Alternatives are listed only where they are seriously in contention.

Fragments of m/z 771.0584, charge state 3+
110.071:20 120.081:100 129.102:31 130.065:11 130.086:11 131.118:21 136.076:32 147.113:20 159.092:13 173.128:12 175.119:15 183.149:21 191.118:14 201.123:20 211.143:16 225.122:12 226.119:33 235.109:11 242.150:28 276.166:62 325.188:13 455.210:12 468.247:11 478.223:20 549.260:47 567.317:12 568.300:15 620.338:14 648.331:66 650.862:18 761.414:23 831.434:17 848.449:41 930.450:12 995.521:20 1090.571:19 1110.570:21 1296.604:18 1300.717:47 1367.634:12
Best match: AFNGGTVLAIAGEDFSIVASDTR - secure
PTMs: none
Formula: C101H159N27O35
Precursor mass error: +1.8 ppm
Bond coverage: 11 of 22
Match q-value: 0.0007
From protein: Proteasome subunit beta type-1 (Psmb1, O09061)
Protein positions: 33-55
Neutral mass: 2310.153 Da
Termini: one end was not made by the enzyme
Explained peaks: 120.081 = immonium F, 173.128 = internal TV-CO, 175.119 = y_1, 191.118 = a_2, 201.123 = internal TV, 235.109 = internal FS, 242.150 = internal IAG, 276.166 = y_2, 478.223 = y_4, 549.260 = y_5, 648.331 = y_6, 761.414 = y_7, 831.434 = b_9, 848.449 = y_8, 995.521 = y_9, 1296.604 = y_12, 1367.634 = y_13

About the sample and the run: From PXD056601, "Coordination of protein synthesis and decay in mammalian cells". Taxon: Mus musculus. Proteins were proteolysed with trypsin. The measurements used Orbitrap Exploris 480 as the mass spectrometer and HCD for fragmentation.